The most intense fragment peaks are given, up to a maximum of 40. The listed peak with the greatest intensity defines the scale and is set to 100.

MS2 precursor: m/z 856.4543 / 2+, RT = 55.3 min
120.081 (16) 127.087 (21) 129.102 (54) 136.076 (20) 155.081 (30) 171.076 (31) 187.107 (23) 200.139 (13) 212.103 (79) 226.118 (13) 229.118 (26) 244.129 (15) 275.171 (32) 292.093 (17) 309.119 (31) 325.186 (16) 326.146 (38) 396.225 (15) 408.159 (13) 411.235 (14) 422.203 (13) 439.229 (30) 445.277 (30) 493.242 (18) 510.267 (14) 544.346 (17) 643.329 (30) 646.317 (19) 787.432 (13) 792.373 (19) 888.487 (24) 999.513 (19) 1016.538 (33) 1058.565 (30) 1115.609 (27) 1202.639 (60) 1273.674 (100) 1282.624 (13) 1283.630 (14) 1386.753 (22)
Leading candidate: NPNIASVQTNEVGLKQ - very strong
Monoisotopic mass: 1710.8901 Da
Precursor mass error: +2.3 ppm
Matched intensity: 65%
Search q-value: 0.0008
Protein match: Carbamoyl-phosphate synthase [ammonia], mitochondrial (CPS1, P31327)
Location: 463-478
Taxon: Homo sapiens
Observed mass: 1710.894 Da
Order taken from the database: N1-P2, N10-E11, G13-L14, K15-Q16
Ions assigned:
m/z 275.171: y2+ +KQ
m/z 445.277: y4+ +GL
m/z 544.346: y5+ +V
m/z 787.432: y7+ +NE
m/z 888.487: y8+ +T
m/z 1016.538: y9+ +Q
m/z 1115.609: y10+ +V
m/z 1202.639: y11+ +S
m/z 1273.674: y12+ +A
m/z 1386.753: y13+ +I
m/z 212.103: b2+ +NP
m/z 326.146: b3+ +N
m/z 439.229: b4+ +I
m/z 510.267: b5+ +A
m/z 999.513: y9-NH3+
m/z 309.119: b3-NH3+
m/z 422.203: b4-NH3+
m/z 493.242: b5-NH3+
m/z 411.235: a4+
m/z 187.107: internal-SV
m/z 229.118: internal-EV
m/z 325.186: internal-PNI
m/z 396.225: internal-PNIA

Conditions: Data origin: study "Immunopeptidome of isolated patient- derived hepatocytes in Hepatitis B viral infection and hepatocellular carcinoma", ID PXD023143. The sample was prepared from Homo sapiens. Sample details: extract: HLA-I bound peptides (immunoprecipitation). A protease was not used on the sample before the peptides were measured. MS2 spectra: HCD, acquired on Orbitrap Fusion Lumos.